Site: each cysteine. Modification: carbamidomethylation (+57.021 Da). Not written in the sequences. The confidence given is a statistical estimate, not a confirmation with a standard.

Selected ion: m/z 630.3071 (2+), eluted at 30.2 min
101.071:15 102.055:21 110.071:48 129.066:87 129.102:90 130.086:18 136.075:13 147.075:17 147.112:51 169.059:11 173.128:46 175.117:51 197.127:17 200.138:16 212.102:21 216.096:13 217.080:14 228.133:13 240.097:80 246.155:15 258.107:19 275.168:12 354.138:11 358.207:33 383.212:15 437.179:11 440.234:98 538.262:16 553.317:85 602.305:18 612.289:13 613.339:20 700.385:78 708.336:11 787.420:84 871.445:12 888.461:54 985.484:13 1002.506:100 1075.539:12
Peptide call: EQNTSFIGHAR (99%)
PTMs: none
Elemental formula: C53H82N18O18
Calculated monoisotopic mass: 1258.6054 Da
Share of listed intensity explained: 59%
Bonds covered: 9 of 10
Protein: SLC39A10 (MEDL_49934, A0A8S3TVC5)
Neutral mass: 1258.600 Da
What each peak is:
101.071  Q immonium
102.055  a1
110.071  H immonium
175.117  y1
216.096  int NT
240.097  b2-18
246.155  y2
258.107  b2
354.138  b3-18
383.212  y3
440.234  y4
553.317  y5
700.385  y6
787.420  y7
871.445  y8-17
888.461  y8
985.484  y9-17
1002.506  y9

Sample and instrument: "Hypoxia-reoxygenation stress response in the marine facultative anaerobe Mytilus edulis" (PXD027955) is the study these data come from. The biological material was derived from Mytilus edulis. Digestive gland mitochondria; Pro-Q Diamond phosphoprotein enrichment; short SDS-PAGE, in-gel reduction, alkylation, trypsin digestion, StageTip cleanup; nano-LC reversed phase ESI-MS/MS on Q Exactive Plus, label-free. Conditions of this sample: material: digestive gland mitochondria; extract: phosphoprotein enrichment; treatment: normoxic control. The enzyme used for digestion was trypsin.